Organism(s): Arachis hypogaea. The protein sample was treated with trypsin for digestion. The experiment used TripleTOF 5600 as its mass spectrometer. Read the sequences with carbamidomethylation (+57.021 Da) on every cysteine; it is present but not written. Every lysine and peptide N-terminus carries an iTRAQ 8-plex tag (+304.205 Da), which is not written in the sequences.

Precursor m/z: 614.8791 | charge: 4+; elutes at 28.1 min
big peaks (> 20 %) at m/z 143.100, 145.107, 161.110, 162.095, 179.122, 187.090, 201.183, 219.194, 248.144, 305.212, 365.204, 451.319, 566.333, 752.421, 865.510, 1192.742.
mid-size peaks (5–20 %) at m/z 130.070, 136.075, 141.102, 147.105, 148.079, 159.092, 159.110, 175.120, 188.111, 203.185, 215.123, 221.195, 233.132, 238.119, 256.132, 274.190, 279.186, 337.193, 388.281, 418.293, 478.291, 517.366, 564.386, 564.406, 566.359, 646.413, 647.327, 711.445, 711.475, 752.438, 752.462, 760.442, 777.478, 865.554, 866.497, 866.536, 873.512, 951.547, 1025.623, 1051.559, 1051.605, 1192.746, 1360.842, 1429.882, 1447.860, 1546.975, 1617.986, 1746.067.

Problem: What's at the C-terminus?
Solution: Residue: lysine (K).

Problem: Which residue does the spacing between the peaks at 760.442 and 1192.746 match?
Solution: The residue mass of lysine (K) with an iTRAQ 8-plex tag is 432.300, which matches the gap of 432.304.

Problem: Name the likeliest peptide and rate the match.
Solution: LVENKPASVAQFLK
Certainty: high

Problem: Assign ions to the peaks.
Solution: {"internal PAS-H2O": 238.119, "internal PAS": 256.132, "y2-NH3++": 274.190, "whole tag": 305.212, "b1": 418.293, "y1": 451.319, "b2": 517.366, "y2": 564.406, "y10+++": 566.359, "b3": 646.413, "y3": 711.475, "b4": 760.442, "b11++": 873.512, "b5": 1192.746, "b7": 1360.842, "b8-H2O": 1429.882, "b8": 1447.860, "b10": 1617.986, "b11": 1746.067}

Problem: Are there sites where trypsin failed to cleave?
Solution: The peptide contains none.